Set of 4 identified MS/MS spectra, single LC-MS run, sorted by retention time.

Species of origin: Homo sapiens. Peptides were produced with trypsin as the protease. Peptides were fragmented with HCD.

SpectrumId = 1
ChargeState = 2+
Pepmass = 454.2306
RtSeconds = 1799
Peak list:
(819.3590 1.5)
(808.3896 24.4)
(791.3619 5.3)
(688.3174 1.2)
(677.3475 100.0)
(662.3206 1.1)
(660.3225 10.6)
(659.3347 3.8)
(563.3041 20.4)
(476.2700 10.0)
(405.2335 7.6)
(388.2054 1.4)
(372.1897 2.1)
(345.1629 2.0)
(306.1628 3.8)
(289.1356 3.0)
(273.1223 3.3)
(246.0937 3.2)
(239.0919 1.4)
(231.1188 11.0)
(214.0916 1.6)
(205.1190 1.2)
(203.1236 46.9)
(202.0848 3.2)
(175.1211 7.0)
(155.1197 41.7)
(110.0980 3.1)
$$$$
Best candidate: VMNSAVMR [99%]
Mods: none
Bonds covered: 7 of 7
Protein: Cell division cycle 7-related protein kinase (CDC7, O00311)
Location: 332-339
Taxon: Homo sapiens
Residues the ladder does not order: none
Peak assignments: 175.1211 (y1+); 306.1628 (y2+); 405.2335 (y3+); 476.2700 (y4+); 563.3041 (y5+); 677.3475 (y6+); 808.3896 (y7+); 231.1188 (b2+); 345.1629 (b3+); 289.1356 (y2-NH3+); 388.2054 (y3-NH3+); 659.3347 (y6-H2O+); 660.3225 (y6-NH3+); 791.3619 (y7-NH3+); 203.1236 (a2+); 202.0848 (internal-NS); 246.0937 (internal-MN); 273.1223 (internal-NSA); 372.1897 (internal-NSAV)

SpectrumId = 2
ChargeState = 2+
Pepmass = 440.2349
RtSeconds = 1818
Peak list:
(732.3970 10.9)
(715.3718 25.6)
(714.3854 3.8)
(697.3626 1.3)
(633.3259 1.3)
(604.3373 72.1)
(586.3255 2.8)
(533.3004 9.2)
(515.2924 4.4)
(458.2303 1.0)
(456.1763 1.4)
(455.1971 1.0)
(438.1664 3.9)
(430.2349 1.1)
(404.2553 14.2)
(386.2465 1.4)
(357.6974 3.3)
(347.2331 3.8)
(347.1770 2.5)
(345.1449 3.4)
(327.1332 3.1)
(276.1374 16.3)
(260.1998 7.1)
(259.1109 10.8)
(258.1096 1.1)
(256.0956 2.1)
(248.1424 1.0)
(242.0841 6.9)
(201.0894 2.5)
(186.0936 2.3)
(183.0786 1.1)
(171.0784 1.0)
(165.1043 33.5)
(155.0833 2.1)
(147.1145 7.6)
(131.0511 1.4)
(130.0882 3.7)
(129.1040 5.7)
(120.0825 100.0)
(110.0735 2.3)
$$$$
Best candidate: FQAEGSLK [99%]
Mods: none
Bonds covered: 7 of 7
Protein: Cell division cycle 7-related protein kinase (CDC7, O00311)
Location: 22-29
Taxon: Homo sapiens
Residues the ladder does not order: none
Peak assignments: 147.1145 (y1+); 260.1998 (y2+); 347.2331 (y3+); 404.2553 (y4+); 533.3004 (y5+); 604.3373 (y6+); 732.3970 (y7+); 276.1374 (b2+); 347.1770 (b3+); 129.1040 (y1-H2O+); 130.0882 (y1-NH3+); 386.2465 (y4-H2O+); 515.2924 (y5-H2O+); 586.3255 (y6-H2O+); 714.3854 (y7-H2O+); 715.3718 (y7-NH3+); 357.6974 (y7-H2O++); 259.1109 (b2-NH3+); 248.1424 (a2+); 183.0786 (internal-AE-H2O); 201.0894 (internal-AE); 258.1096 (internal-AEG); 345.1449 (internal-AEGS); 120.0825 (imm. F)

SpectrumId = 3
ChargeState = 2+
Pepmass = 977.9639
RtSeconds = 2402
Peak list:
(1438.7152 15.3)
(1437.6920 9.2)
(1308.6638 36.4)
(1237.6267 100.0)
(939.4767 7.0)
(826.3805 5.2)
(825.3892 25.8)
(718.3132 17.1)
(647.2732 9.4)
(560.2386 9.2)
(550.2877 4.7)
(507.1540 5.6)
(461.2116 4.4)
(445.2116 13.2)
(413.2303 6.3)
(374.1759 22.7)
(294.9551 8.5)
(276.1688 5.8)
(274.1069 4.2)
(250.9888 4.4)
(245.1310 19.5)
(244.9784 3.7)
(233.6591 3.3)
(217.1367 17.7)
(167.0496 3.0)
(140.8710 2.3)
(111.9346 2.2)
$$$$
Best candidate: DASPFEAPTTLGSMHHTR [90%]
Mods: none
Bonds covered: 7 of 17
Protein: Protein DBF4 homolog B (DBF4B, Q8NFT6)
Location: 260-277
Taxon: Homo sapiens
Residues the ladder does not order: D1-S3, P4-E6, P8-L11, G12-M14, T17-R18
Peak assignments: 276.1688 (y2+); 413.2303 (y3+); 550.2877 (y4+); 825.3892 (y7+); 1237.6267 (y11+); 1308.6638 (y12+); 274.1069 (b3+); 647.2732 (b6+); 718.3132 (b7+); 217.1367 (internal-PF-CO); 245.1310 (internal-PF); 374.1759 (internal-PFE); 445.2116 (internal-PFEA); 461.2116 (internal-SPFE)

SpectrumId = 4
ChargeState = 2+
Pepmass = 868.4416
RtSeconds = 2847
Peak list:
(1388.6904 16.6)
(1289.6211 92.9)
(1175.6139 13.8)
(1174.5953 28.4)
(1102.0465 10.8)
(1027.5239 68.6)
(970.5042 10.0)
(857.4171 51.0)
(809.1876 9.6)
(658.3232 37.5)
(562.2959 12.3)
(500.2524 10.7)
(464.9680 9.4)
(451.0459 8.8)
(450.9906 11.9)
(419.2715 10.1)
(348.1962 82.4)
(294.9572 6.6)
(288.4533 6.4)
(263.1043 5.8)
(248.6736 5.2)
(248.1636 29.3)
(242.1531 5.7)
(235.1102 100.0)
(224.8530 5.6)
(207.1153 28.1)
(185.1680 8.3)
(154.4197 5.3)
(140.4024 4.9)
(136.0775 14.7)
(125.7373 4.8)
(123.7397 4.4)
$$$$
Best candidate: YALVDFGLAQGTHDTK [99%]
Mods: none
Bonds covered: 10 of 15
Protein: Cell division cycle 7-related protein kinase (CDC7, O00311)
Location: 192-207
Taxon: Homo sapiens
Residues the ladder does not order: Y1-A2, A9-Q10, G11-T12, H13-D14, T15-K16
Peak assignments: 248.1636 (y2+); 500.2524 (y4+); 658.3232 (y6+); 857.4171 (y8+); 970.5042 (y9+); 1027.5239 (y10+); 1174.5953 (y11+); 1289.6211 (y12+); 1388.6904 (y13+); 235.1102 (b2+); 348.1962 (b3+); 562.2959 (b5+); 207.1153 (a2+); 242.1531 (internal-GLA); 263.1043 (internal-DF); 136.0775 (imm. Y)